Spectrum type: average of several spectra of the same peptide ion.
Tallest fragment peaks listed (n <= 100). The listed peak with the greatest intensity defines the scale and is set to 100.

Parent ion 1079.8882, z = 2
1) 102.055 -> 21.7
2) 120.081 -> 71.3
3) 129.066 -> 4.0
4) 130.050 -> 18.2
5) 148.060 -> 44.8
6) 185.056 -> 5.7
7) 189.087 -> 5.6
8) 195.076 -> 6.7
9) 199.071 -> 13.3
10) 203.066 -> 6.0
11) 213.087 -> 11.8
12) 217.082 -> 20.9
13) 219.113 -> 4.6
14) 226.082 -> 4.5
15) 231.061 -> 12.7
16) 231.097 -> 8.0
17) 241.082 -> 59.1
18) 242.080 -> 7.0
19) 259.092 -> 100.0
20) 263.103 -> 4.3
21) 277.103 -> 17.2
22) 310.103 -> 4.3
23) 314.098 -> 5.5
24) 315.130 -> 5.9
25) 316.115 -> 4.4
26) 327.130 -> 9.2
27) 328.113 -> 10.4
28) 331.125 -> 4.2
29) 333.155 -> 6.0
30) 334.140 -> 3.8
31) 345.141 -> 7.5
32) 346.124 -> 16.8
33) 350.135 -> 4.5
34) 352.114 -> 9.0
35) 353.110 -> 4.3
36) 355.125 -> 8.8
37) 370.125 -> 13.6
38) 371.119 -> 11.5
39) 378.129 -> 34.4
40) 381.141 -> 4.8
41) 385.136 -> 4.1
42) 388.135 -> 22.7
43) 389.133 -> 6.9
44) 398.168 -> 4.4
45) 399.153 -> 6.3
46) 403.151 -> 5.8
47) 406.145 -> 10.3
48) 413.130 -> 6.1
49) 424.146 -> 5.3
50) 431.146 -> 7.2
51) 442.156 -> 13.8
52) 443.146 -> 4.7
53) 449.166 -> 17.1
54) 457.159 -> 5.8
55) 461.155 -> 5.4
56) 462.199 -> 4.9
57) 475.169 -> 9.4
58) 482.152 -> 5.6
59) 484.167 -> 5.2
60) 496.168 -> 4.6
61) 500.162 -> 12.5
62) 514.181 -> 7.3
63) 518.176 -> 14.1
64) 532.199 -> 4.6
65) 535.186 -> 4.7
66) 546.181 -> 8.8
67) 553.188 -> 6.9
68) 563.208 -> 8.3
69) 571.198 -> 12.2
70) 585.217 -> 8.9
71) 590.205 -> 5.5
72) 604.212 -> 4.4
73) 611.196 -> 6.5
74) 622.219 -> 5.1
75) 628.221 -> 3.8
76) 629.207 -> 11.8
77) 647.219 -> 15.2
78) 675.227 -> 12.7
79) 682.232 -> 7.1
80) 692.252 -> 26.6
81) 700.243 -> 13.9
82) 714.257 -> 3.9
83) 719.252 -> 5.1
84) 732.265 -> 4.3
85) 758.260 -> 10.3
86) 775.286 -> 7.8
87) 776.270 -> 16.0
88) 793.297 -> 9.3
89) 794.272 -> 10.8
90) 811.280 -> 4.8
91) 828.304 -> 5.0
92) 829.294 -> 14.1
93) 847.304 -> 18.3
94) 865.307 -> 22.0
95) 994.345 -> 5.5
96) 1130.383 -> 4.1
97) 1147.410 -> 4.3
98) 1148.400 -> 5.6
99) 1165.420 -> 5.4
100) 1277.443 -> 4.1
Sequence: DDFANETADDAEAGDSEEEE
Conf.: 99%
Calculated monoisotopic mass: 2157.7618 Da
Species: Escherichia coli
Annotated peaks:
y_1: 148.060
y_2: 277.103
y_3: 406.145
y_4: 535.186
y_5: 622.219
y_7: 794.272
y_8: 865.307
y_9: 994.345
b_2: 231.061
b_3: 378.129
b_4: 449.166
b_5: 563.208
b_6: 692.252
b_7: 793.297
b_11: 1165.420
y_1-H2O: 130.050
y_2-H2O: 259.092
y_3-H2O: 388.135
y_5-H2O: 604.212
b_5-NH3: 546.181
b_6-NH3: 675.227
b_7-H2O: 775.286
b_7-NH3: 776.270
b_8-NH3: 847.304
b_11-H2O: 1147.410
b_11-NH3: 1148.400
b_12-NH3: 1277.443
a_2: 203.066
a_3: 350.135
int AG: 129.066
int SE-CO: 189.087
int SE-H2O: 199.071
int ET-H2O: 213.087
int SE: 217.082
int FA: 219.113
int ET: 231.097
int DF: 263.103
int ANE: 315.130
int DAE: 316.115
int NET-H2O: 327.130
int SEE-H2O: 328.113
int AGDS: 331.125
int FAN: 333.155
int DFA: 334.140
int NET: 345.141
int SEE: 346.124
int GDSE: 389.133
int TADD: 403.151
int DDAE: 431.146
int DSEE: 461.155
int FANE: 462.199
int SEEE: 475.169
imm(E): 102.055
imm(F): 120.081

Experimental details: Sample organism: Escherichia coli. Acquired with HCD fragmentation.